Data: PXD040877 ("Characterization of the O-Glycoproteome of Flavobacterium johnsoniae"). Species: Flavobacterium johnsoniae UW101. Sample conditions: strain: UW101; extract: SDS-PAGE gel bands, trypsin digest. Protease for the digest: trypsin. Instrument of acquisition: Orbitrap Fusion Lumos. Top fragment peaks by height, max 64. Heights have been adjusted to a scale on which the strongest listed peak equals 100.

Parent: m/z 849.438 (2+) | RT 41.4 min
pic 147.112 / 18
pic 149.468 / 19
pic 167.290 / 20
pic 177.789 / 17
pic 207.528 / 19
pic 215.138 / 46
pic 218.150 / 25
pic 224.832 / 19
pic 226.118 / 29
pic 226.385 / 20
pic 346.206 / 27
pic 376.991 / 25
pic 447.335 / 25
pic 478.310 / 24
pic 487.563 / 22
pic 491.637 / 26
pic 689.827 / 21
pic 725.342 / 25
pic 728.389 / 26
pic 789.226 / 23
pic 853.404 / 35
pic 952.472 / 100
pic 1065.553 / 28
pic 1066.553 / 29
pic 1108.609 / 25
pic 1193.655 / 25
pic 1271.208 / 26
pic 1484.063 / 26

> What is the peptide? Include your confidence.
ELFDKIVQSYEQAK
Confidence: 0.99
Alternatives: -

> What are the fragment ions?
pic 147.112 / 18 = y1+
pic 149.468 / 19 = n/a
pic 167.290 / 20 = n/a
pic 177.789 / 17 = n/a
pic 207.528 / 19 = n/a
pic 215.138 / 46 = a2+
pic 218.150 / 25 = y2+
pic 224.832 / 19 = n/a
pic 226.118 / 29 = n/a
pic 226.385 / 20 = n/a
pic 346.206 / 27 = y3+
pic 376.991 / 25 = n/a
pic 447.335 / 25 = n/a
pic 478.310 / 24 = n/a
pic 487.563 / 22 = n/a
pic 491.637 / 26 = n/a
pic 689.827 / 21 = n/a
pic 725.342 / 25 = y6+
pic 728.389 / 26 = y12++
pic 789.226 / 23 = n/a
pic 853.404 / 35 = y7+
pic 952.472 / 100 = y8+
pic 1065.553 / 28 = y9+
pic 1066.553 / 29 = y9+ 13C
pic 1108.609 / 25 = n/a
pic 1193.655 / 25 = y10+
pic 1271.208 / 26 = n/a
pic 1484.063 / 26 = n/a

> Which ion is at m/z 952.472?
The peak at m/z 952.472 is assigned to y8+, which represents the last 8 residues (VQSYEQAK), charge 1+.

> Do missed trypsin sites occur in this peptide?
Cleavage did not occur after K5; the total is 1.

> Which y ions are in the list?
y1, y2, y3, y6, y7, y8, y9, y10 and y12.